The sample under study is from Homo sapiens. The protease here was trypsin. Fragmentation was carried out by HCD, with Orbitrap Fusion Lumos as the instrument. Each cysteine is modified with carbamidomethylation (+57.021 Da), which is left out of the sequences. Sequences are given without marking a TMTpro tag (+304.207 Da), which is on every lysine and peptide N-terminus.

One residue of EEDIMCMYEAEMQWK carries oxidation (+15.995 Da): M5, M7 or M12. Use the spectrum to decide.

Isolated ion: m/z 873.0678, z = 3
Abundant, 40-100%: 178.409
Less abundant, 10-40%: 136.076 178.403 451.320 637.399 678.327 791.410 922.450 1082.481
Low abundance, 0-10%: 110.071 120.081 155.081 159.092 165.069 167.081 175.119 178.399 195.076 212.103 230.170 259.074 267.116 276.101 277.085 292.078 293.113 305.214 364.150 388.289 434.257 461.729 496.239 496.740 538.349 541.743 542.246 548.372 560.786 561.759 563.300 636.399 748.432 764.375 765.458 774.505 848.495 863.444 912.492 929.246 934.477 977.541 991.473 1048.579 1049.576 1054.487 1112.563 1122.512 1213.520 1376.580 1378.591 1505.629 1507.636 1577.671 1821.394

The modified residue is M12: EEDIMCMYEAEM(ox)QWK. Take y4 at 912.492, y6 at 1112.563 and b7 at 1213.520: this evidence fits M12 and not M7. With the modification on M12 there is a fit to b5 at 922.450, b6 at 1082.481 and b7 at 1213.520; with it on M5 there is not.

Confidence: 0.99
Matched peaks: Imm-Y (136.076); Imm-W (159.092); internal EM(ox)-H2O (259.074); internal M(ox)Q (276.101); internal EM(ox) (277.085); internal MC (292.078); internal YE (293.113); intact tag (305.214); internal YEA (364.150); b1 (434.257); y1 (451.320); b2 (563.300); y2 (637.399); b3 (678.327); y3-NH3 (748.432); y3 (765.458); b4 (791.410); y4-CH4SO (848.495); y4 (912.492); b5 (922.450); y5-CH4SO (977.541); y6-CH4SO (1048.579); y6-CH4SO iso1 (1049.576); a6 (1054.487); b6 (1082.481); y6 (1112.563); b7 (1213.520); b8 (1376.580); b9 (1505.629)